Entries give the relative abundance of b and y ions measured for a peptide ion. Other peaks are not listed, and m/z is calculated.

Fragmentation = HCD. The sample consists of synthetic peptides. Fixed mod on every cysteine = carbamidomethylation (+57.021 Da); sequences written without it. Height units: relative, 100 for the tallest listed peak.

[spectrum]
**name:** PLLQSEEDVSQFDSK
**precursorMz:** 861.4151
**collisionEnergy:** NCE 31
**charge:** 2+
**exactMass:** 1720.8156
# mass/charge  relative abundance [%]  ion
211.14  100  b2
147.11  68  y1
1270.54  37  y11
711.33  35  y6
324.23  31  b3
234.14  28  y2
349.17  22  y3
1054.47  15  y9
496.24  14  y4
1183.51  14  y10
925.43  14  y8
1398.60  13  y12
1511.69  11  y13
810.40  8  y7
912.43  5  b8
592.26  4  y10 2+
1226.59  4  b11
797.40  3  b7
1488.69  3  b13
539.32  2  b5
624.30  2  y5
1011.50  2  b9
1575.72  1  b14
1624.77  1  y14

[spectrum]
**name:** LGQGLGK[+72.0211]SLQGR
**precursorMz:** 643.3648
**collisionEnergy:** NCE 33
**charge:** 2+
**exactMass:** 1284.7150
# mass/charge  relative abundance [%]  ion
817.45  100  y7
987.56  74  y9
560.32  40  y5
930.54  23  y8
760.43  20  y6
232.14  20  y2
356.19  15  b4
360.20  14  y3
1172.64  12  y11
473.28  10  y4
299.17  10  b3
175.12  10  y1
171.11  10  b2
1115.62  4  y10
469.28  2  b5
494.28  2  y9 2+
465.77  2  y8 2+
409.23  1  y7 2+

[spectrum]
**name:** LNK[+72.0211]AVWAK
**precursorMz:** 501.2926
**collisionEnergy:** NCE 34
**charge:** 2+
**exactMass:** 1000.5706
# mass/charge  relative abundance [%]  ion
404.23  100  y3
574.33  92  y5
888.49  66  y7
774.45  66  y6
218.15  57  y2
503.30  53  y4
147.11  46  y1
228.13  29  b2
428.25  27  b3
784.44  21  b6
387.73  11  y6 2+
499.29  10  b4
444.75  6  y7 2+
598.36  4  b5
392.72  3  b6 2+